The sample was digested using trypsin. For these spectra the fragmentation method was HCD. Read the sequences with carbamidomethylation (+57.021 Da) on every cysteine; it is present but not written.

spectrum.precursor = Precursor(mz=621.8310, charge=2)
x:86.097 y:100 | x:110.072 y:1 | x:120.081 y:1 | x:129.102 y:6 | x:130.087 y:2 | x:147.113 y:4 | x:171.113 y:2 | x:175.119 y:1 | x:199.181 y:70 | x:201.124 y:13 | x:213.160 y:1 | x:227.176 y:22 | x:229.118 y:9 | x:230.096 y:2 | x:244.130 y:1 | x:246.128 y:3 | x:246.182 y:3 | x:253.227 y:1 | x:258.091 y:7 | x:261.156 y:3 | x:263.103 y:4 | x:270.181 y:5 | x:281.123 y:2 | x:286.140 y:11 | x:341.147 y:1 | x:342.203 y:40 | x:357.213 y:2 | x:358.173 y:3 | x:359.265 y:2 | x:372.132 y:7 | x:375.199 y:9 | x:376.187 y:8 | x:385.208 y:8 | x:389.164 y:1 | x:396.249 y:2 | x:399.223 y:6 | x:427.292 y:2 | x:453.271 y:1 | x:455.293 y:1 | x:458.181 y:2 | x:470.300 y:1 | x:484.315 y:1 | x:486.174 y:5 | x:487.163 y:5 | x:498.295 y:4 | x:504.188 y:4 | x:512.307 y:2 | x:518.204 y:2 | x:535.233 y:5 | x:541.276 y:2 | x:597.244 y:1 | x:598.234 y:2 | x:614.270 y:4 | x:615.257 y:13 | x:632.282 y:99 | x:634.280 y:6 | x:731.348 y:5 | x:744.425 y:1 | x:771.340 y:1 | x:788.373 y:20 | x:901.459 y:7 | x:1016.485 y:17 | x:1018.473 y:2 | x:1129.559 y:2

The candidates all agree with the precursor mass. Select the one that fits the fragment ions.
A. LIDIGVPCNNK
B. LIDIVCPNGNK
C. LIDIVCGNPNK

Chosen: A (LIDIGVPCNNK). Looking at matched b and y ions, we get 13 for A, 9 for B and 9 for C.

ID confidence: 0.99
Peak assignments:
* 86.097 = imm L/I
* 129.102 = y1-H2O
* 130.087 = y1-NH3
* 147.113 = y1
* 171.113 = internal IG
* 199.181 = a2
* 201.124 = internal ID-CO
* 227.176 = b2
* 229.118 = internal ID
* 230.096 = internal PC-CO
* 244.130 = y2-NH3
* 258.091 = internal PC
* 261.156 = y2
* 270.181 = internal IGV
* 286.140 = internal DIG
* 342.203 = b3
* 358.173 = y3-NH3
* 372.132 = internal PCN
* 375.199 = y3
* 385.208 = internal DIGV
* 399.223 = internal IDIG
* 484.315 = a5
* 486.174 = internal PCNN
* 512.307 = b5
* 518.204 = y4-NH3
* 535.233 = y4
* 615.257 = y5-NH3
* 632.282 = y5
* 731.348 = y6
* 771.340 = y7-NH3
* 788.373 = y7
* 901.459 = y8
* 1016.485 = y9
* 1129.559 = y10